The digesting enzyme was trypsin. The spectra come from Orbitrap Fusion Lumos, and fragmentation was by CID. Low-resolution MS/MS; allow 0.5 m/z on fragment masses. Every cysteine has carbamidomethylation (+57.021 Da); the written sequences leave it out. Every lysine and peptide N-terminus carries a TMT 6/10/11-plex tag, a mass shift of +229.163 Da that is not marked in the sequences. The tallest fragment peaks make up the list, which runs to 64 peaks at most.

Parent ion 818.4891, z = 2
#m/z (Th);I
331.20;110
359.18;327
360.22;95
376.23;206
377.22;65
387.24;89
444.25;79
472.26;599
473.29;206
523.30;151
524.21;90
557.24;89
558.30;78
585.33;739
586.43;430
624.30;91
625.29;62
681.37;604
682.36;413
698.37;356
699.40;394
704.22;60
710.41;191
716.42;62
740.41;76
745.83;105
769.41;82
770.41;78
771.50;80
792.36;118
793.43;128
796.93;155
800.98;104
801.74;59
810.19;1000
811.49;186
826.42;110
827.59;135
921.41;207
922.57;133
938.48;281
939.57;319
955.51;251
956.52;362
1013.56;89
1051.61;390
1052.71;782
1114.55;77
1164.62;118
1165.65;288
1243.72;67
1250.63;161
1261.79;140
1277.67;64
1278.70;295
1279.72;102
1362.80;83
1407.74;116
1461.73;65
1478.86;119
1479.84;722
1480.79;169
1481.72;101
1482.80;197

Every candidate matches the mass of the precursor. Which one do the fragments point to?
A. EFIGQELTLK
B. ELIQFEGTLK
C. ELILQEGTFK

C

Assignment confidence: high
Assigned peaks: 585.33 b3 | 681.37 y4 | 472.26 b2 | 1051.61 y7 | 698.37 b4 | 359.18 b1 | 938.48 y6 | 955.51 b6 | 921.41 y6-NH3 | 376.23 y1 | 473.29 b2 isotope | 523.30 y2 | 922.57 y6-NH3 isotope | 793.43 y5-NH3 | 792.36 y5-H2O | 1164.62 y8 | 331.20 a1 | 826.42 b5 | 360.22 b1 isotope | 624.30 y3 | 444.25 a2 | 1243.72 b9-NH3 | 377.22 y1 isotope | 1277.67 y9